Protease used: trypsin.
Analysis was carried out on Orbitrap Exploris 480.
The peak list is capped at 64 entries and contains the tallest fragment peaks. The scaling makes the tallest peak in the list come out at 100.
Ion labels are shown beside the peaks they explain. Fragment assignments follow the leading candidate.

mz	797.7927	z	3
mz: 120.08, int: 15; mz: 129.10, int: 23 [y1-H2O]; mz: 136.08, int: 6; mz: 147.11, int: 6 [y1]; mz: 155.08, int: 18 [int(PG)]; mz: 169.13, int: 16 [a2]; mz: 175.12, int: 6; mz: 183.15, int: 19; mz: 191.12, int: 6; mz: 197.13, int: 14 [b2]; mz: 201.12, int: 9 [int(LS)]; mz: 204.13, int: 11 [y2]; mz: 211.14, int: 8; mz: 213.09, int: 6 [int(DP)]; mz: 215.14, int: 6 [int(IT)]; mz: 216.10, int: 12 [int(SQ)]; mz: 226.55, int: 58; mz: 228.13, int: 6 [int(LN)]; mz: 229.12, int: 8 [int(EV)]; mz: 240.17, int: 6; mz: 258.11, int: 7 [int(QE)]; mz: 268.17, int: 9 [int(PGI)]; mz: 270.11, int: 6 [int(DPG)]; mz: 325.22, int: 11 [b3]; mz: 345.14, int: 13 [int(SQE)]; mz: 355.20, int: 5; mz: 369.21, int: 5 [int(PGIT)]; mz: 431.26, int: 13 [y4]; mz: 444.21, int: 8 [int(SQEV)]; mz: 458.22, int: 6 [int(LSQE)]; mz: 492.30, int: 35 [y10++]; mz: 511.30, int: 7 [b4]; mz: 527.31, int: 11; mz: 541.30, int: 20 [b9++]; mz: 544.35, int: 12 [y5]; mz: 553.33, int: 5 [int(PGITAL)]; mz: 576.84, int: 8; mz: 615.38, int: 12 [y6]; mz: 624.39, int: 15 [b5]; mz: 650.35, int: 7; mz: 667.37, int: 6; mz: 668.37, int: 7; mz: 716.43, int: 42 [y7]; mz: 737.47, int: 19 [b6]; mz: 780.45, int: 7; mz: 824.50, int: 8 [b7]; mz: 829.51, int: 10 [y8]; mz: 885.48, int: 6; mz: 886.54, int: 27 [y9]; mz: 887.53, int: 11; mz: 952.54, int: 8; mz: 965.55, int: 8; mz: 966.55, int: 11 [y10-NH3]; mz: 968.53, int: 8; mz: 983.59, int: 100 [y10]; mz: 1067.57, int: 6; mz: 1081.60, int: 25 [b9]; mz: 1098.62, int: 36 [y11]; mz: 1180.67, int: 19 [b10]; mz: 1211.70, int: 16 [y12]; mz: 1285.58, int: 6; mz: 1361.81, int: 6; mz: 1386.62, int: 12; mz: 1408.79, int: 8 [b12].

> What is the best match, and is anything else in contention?
1. PVKWLLSQEVIDPGITALNLGK, 99%

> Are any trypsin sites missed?
Missed sites: 1, after K3.